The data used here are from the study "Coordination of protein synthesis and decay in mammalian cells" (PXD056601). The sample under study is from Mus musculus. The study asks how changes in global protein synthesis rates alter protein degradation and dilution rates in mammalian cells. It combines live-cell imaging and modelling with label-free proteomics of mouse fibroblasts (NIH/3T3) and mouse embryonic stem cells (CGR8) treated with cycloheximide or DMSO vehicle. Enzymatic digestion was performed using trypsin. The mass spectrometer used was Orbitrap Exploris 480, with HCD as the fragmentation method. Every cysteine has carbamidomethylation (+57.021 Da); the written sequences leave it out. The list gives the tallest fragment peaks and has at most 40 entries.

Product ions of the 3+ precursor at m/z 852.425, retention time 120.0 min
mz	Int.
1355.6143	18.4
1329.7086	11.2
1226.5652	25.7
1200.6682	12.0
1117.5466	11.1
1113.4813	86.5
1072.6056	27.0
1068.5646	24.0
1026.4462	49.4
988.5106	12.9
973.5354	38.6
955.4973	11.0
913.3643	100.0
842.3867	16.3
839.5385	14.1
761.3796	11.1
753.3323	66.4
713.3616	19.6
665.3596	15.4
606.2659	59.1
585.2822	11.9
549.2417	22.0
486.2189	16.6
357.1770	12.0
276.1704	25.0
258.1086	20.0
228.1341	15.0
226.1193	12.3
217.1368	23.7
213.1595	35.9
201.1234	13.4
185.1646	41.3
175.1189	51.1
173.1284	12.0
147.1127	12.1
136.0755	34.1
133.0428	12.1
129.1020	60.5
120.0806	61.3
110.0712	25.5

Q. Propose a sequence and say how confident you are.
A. VLFKPGTTEVQELSLCFGGMADR - very high, 99%

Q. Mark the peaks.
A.
120.0806	imm(F)
133.0428	imm(C(cam))
173.1284	internal LS-28
175.1189	y1
185.1646	a2
201.1234	internal LS
213.1595	b2
228.1341	internal VQ
258.1086	internal QE
276.1704	internal FK
357.1770	internal EVQ
486.2189	internal EVQE
549.2417	y5
606.2659	y6
665.3596	b12(2+)
753.3323	y7
913.3643	y8
973.5354	b9
1026.4462	y9
1072.6056	b10
1113.4813	y10
1200.6682	b11
1226.5652	y11
1329.7086	b12
1355.6143	y12